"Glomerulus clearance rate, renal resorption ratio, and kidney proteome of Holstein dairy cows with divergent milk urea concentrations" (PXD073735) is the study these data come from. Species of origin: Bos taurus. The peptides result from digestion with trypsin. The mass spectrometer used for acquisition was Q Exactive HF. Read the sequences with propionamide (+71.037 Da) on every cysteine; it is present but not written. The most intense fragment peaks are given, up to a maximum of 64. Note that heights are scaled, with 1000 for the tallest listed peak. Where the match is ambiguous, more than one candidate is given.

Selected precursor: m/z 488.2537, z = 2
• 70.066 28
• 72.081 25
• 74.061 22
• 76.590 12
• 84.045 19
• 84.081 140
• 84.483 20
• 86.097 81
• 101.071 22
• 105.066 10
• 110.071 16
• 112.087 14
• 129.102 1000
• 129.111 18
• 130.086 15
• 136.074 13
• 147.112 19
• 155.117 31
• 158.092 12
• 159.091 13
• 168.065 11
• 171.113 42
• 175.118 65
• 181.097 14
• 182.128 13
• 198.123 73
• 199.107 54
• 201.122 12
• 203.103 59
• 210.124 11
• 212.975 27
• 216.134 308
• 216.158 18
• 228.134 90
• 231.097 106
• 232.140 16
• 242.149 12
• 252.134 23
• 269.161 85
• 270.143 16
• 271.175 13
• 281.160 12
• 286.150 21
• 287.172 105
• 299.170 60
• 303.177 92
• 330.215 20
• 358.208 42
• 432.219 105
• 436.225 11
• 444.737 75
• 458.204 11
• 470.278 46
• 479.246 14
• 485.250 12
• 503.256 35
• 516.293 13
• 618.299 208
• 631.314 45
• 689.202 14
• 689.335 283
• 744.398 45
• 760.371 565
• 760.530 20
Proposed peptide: SKAAWEAGR (prob. 0.99)
PTMs: none
Monoisotopic mass: 974.4934 Da
Precursor mass error: -0.5 ppm
Intensity explained: 53%
Bond coverage: 8 of 8
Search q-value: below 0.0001
Protein match: Acetyl-CoA acetyltransferase, mitochondrial (ACAT1, Q29RZ0)
Order not shown by the fragments: none
What each peak is: 175.118: y1 +R; 232.140: y2 +G; 303.177: y3 +A; 432.219: y4 +E; 618.299: y5 +W; 689.335: y6 +A; 760.371: y7 +A; 444.737: y8++ +K; 216.134: b2 +SK; 287.172: b3 +A; 358.208: b4 +A; 158.092: y1-NH3; 286.150: y3-NH3; 436.225: y8-NH3++; 198.123: b2-H2O; 199.107: b2-NH3; 269.161: b3-H2O; 270.143: b3-NH3; 330.215: a4; 479.246: prec-H2O++; 271.175: internal KAA; 458.204: internal AAWE; 84.045: imm. E-H2O; 84.081: imm. K-NH3; 112.087: imm. R-NH3; 159.091: imm. W